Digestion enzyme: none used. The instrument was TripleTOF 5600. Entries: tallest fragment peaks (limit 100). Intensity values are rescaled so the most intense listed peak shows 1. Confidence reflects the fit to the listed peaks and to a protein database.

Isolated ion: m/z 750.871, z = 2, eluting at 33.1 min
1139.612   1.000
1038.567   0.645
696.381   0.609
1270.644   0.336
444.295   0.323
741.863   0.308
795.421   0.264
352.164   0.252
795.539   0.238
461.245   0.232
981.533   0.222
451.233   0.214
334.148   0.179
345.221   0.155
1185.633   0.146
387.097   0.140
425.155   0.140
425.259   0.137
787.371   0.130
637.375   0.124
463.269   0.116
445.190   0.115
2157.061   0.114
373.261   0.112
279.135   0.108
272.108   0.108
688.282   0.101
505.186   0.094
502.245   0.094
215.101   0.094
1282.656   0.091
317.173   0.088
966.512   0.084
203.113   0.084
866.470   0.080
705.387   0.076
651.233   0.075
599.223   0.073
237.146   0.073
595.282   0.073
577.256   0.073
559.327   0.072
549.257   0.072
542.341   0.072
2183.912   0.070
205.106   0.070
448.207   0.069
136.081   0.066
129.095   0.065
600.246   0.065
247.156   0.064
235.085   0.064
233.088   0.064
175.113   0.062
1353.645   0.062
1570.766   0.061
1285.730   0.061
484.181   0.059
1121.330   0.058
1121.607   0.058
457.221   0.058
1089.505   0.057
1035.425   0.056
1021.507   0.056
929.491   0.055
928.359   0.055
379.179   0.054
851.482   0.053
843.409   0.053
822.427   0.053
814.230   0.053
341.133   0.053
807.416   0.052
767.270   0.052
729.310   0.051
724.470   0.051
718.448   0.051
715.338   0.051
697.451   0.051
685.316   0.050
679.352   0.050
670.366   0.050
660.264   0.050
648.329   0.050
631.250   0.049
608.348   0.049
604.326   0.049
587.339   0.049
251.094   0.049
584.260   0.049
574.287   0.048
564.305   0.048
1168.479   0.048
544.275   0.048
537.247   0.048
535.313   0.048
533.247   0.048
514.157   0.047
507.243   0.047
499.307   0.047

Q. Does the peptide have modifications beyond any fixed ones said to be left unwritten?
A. No modifications to list.

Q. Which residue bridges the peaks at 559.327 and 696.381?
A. gap=137.054; residue=histidine (H); residue mass=137.059

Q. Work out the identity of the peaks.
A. 175.113 [y1 +R], 345.221 [y3 +LG], 444.295 [y4 +V], 559.327 [y5 +D], 696.381 [y6 +H], 795.421 [y7 +V], 981.533 [y8 +W], 1038.567 [y9 +G], 1139.612 [y10 +T], 1270.644 [y11 +M], 679.352 [y6-NH3], 1021.507 [y9-NH3], 1121.607 [y10-H2O], 1353.645 [y12-H2O], 445.190 [b4-H2O], 688.282 [b6-H2O], 787.371 [b7-H2O], 334.148 [a3], 741.863 [parent-H2O++], 215.101 [int(DV)], 352.164 [int(VHD)], 451.233 [int(VHDV)]

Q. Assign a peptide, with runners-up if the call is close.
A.
#1 ETMTGWVHDVLGR 0.99

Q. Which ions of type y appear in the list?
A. y1, y3, y4, y5, y6, y7, y8, y9, y10 and y11.

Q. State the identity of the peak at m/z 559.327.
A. m/z 559.327 is y5: the last 5 residues (DVLGR), charge 1+.